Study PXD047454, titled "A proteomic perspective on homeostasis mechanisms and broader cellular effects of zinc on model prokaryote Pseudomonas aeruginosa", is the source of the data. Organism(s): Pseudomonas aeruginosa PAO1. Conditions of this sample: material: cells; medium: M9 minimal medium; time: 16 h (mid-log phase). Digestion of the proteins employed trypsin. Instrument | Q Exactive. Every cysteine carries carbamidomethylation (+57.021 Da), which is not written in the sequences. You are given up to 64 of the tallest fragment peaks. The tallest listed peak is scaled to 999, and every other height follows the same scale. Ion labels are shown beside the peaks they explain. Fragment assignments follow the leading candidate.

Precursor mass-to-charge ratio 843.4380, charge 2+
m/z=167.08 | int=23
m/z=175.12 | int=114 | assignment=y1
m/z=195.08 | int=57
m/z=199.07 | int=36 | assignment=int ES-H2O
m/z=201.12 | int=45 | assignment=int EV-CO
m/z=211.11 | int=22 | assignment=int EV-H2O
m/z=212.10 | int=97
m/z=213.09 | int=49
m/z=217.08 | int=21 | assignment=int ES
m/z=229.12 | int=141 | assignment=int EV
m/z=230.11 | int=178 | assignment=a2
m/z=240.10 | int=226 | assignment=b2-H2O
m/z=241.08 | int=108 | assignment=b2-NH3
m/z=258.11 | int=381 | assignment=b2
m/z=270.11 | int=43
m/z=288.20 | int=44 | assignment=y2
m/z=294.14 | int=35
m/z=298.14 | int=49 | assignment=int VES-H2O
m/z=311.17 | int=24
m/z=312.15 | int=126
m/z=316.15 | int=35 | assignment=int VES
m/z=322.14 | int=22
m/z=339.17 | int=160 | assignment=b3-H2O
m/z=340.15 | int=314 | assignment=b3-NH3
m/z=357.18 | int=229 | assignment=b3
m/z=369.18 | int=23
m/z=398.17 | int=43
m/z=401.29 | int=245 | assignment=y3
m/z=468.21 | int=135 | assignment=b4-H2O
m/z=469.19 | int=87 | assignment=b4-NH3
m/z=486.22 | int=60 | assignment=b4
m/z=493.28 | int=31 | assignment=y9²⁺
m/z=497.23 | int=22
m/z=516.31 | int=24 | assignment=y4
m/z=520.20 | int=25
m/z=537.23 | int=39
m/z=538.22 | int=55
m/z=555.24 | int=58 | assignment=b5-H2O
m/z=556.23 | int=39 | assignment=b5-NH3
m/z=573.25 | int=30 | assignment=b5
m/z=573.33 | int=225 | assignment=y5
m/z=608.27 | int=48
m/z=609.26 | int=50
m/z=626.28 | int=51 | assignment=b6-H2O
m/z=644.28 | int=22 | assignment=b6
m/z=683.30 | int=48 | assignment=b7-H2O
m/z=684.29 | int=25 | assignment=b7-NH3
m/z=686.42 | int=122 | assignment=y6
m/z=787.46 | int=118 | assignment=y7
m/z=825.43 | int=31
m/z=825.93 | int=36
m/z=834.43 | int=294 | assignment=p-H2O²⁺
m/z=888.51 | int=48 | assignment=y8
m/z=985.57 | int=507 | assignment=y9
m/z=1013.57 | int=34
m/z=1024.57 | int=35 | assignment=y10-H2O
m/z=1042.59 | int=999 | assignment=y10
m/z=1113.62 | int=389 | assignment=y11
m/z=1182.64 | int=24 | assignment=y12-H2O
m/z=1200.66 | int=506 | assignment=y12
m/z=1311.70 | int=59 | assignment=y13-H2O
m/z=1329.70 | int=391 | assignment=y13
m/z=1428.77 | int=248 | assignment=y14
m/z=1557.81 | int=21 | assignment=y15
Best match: QEVESAGPTTIGDLIR [very strong, 99%]
Theoretical neutral mass: 1684.8632 Da
Error: -1.0 ppm
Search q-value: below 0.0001
From protein: Small ribosomal subunit protein bS1 (rpsA, Q9HZ71)
Position in protein: 537-552
Organism: Pseudomonas aeruginosa
Observed mass: 1684.861 Da